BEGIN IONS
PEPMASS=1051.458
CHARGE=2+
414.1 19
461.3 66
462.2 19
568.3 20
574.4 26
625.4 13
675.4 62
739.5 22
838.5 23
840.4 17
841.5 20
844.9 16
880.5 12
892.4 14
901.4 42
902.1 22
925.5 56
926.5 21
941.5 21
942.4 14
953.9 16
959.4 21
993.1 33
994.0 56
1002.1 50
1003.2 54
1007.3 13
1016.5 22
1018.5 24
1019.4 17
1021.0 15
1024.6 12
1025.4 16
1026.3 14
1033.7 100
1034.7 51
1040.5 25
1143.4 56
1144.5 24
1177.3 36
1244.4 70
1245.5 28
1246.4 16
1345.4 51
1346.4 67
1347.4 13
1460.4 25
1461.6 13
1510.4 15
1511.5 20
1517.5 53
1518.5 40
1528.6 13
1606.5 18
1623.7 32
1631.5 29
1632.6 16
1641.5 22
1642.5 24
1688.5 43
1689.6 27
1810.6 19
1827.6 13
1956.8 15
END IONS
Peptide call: GGADLGNGDTTCDSYTLWQK (0.99)
Calculated monoisotopic mass: 2100.9058 Da; Neutral mass: 2100.901 Da
Peaks accounted for:
b(5): 414.1
y(3): 461.3
y(3) isotope: 462.2
y(4): 574.4
y(5): 675.4
y(6): 838.5
y(15)²⁺: 844.9
y(16)-H2O²⁺: 892.4
y(16)²⁺: 901.4
y(7): 925.5
y(7) isotope: 926.5
b(11): 959.4
y(8): 1040.5
y(9): 1143.4
y(9) isotope: 1144.5
b(13): 1177.3
y(10): 1244.4
y(10) isotope: 1245.5
y(11): 1345.4
y(12): 1460.4
y(12) isotope: 1461.6
b(16)-H2O: 1510.4
b(16)-NH3: 1511.5
y(13): 1517.5
y(13) isotope: 1518.5
b(16): 1528.6
y(14): 1631.5
y(14) isotope: 1632.6
b(17): 1641.5
b(17) isotope: 1642.5
y(15): 1688.5
y(15) isotope: 1689.6
b(18)-NH3: 1810.6
b(18): 1827.6

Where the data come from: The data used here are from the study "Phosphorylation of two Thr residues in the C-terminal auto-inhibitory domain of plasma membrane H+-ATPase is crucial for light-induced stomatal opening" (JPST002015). Organism: Arabidopsis thaliana. Recorded for this sample: material: guard cell protoplasts; extract: phosphopeptides (HAMMOC enrichment). Protease for the digest: trypsin. Acquired on LTQ Orbitrap. Fragment masses are of low resolution, good to about 0.5 m/z.